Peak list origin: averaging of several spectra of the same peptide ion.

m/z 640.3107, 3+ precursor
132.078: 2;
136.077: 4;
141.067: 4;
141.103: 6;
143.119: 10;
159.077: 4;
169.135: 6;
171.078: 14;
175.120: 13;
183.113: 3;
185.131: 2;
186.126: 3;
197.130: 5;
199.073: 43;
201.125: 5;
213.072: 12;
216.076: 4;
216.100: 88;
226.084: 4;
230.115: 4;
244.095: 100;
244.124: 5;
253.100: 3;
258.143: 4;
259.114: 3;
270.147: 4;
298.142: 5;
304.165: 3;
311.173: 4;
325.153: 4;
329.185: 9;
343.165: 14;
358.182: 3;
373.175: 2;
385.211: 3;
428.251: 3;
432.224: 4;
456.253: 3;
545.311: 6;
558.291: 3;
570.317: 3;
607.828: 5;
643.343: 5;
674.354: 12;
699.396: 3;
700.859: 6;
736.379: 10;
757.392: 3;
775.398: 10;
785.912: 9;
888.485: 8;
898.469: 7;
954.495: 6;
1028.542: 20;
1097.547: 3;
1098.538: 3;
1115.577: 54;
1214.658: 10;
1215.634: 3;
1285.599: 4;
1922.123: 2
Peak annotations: y1 +R (175.120), y2 +E (304.165), y3 +Q (432.224), y4 +L (545.311), y5 +E (674.354), y6 +T (775.398), y7 +L (888.485), y6-H2O (757.392), a2 (159.077), a3 (258.143)
ID: GEVADAVS[GG]GMLTELQER - fairly confident, 90%
Mods: a diglycine remnant of ubiquitin on S8
Protein match: Tryptophan--tRNA ligase (trpS, P00954)
Order not fixed by the main ion series: G1-M10

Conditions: The specimen is from Escherichia coli. Dissociation method: HCD.